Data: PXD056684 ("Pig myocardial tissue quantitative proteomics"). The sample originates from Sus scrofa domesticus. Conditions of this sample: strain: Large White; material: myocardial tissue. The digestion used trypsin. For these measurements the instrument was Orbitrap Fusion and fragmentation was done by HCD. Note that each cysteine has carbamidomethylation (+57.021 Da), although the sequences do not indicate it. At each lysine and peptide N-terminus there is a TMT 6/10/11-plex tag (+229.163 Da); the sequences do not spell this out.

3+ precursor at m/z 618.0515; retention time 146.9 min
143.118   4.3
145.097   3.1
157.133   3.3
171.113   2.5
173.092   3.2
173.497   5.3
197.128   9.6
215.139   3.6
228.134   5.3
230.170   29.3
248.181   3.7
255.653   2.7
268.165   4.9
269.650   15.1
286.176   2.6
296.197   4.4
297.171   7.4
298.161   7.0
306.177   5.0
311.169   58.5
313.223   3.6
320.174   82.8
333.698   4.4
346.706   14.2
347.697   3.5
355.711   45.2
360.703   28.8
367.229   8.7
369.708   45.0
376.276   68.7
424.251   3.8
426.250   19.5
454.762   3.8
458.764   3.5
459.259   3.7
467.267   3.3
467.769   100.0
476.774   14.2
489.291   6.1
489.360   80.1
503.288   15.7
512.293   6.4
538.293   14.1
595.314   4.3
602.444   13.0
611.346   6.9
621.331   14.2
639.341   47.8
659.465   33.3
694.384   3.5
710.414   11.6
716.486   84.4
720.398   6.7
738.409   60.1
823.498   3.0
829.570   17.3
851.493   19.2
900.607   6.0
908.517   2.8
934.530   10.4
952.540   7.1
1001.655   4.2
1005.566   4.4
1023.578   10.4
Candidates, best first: {"HGNTVLTALGGILK": 0.99}
Elemental formula: C78[13C]8H148N20[15N]2O22
Matched intensity: 88%
Bond coverage: 13 of 13
Neutral mass: 1851.133 Da
Order taken from the database: none
Ion assignments: int(LG-CO) 143.12, int(TA-CO) 145.10, int(LG) 171.11, int(TA) 173.09, int(LT-H2O) 197.13, int(LT) 215.14, int(LGG) 228.13, tag ion 230.17, int(LTA-H2O) 268.17, b3++ 269.65, int(LTA) 286.18, b4-H2O++ 311.17, b4++ 320.17, b5-H2O++ 360.70, b1 367.23, b5++ 369.71, y1 376.28, b2 424.25, b6++ 426.25, b7-H2O++ 467.77, b7++ 476.77, y2 489.36, b8-H2O++ 503.29, b8++ 512.29, b3 538.29, y3 602.44, a4 611.35, b4-H2O 621.33, b4 639.34, y4 659.47, a5 710.41, y5 716.49, b5-H2O 720.40, b5 738.41, a6 823.50, y6 829.57, b6 851.49, y7 900.61, b7-H2O 934.53, b7 952.54, y8 1001.66, b8-H2O 1005.57, b8 1023.58